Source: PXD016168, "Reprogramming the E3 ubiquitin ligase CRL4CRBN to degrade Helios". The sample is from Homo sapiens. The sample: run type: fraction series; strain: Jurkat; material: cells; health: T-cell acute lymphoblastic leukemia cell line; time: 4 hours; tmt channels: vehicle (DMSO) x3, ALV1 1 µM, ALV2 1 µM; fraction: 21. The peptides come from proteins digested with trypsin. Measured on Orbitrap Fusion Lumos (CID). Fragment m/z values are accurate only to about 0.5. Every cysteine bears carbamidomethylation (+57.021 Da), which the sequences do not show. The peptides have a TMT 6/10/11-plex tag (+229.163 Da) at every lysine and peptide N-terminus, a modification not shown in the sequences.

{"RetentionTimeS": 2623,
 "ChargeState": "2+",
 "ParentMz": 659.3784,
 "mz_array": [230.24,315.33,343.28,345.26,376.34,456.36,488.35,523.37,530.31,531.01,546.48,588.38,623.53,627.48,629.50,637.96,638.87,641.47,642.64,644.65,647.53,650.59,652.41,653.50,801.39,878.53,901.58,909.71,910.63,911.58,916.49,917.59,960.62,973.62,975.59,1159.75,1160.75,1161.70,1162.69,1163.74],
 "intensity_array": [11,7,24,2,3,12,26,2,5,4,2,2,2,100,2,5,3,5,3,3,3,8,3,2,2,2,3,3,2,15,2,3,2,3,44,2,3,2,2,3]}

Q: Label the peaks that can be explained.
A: a1 315.33, b1 343.28, y1 376.34, y6^2 488.35, y2 523.37, precursor-H2O^2 650.59, y3 652.41, y6 975.59

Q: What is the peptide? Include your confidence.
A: IPPEEM[Oxidation]K, strong

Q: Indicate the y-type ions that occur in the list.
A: y1, y2, y3 and y6.

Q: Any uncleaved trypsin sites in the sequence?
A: No.